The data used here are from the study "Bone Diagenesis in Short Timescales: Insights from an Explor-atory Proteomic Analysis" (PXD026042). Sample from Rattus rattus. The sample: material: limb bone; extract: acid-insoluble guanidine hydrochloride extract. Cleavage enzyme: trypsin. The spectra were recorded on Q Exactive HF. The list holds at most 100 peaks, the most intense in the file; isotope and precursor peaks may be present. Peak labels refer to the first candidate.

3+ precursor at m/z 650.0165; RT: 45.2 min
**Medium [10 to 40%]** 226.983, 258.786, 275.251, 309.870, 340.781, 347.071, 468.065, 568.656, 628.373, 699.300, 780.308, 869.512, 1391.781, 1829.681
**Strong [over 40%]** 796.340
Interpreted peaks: 699.300 (y6), 796.340 (y7), 628.373 (b6), 869.512 (b8)
Match: ALVKTDIQIAVPSGC[Carbamidomethyl]YGR, probability 60%; none of these, probability 40%
Observed mass: 1947.028 Da